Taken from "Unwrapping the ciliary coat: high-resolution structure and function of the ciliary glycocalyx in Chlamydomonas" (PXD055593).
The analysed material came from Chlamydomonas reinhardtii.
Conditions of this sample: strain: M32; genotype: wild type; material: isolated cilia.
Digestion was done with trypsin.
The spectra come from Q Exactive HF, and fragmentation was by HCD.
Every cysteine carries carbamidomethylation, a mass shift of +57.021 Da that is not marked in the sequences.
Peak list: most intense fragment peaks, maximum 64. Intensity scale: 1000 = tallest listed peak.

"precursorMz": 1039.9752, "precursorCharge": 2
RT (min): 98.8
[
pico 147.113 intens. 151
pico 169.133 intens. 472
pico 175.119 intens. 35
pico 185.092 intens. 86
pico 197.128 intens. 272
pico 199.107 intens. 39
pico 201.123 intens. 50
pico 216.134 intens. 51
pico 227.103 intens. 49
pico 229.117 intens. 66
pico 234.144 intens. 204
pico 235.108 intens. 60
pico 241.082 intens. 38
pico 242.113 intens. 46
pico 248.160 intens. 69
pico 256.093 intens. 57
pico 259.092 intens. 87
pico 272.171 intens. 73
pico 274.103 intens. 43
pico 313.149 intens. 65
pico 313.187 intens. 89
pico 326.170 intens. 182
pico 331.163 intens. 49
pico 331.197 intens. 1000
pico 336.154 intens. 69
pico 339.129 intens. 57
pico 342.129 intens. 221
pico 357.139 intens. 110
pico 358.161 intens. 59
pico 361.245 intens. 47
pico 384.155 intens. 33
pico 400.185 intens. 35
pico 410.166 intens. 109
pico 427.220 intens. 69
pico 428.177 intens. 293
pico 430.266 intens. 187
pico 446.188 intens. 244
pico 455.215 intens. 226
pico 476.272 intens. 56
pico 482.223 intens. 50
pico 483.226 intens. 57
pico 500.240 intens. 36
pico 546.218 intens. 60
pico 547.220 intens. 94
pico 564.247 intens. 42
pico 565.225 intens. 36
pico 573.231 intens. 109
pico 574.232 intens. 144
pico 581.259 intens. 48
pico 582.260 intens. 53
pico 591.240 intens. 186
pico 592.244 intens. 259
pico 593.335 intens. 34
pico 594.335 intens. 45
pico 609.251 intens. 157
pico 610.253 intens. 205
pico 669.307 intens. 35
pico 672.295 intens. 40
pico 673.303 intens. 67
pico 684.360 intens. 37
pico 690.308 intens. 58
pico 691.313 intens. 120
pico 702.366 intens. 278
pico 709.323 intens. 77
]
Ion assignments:
mz,ion
147.113,y1
248.160,y2
361.245,y3
476.272,y4
702.366,y6
197.128,b2
326.170,b3
455.215,b4
669.307,b6
684.360,y6-H2O
169.133,a2
427.220,a4
256.093,int DAS-H2O
274.103,int DAS
342.129,int DPE
358.161,int VEE
Putative peptide: PVEEVDASSFSNDPEDLTK
Confidence in the match: 99%
Mods: none; Monoisotopic mass: 2077.9328 Da; Precursor error: +1.5 ppm; Intensity explained: 30%; Cleavages seen: 9 of 18; Organism: Chlamydomonas reinhardtii; Order not shown by the fragments: P1-V2, V5-D6, A7-D13, P14-E15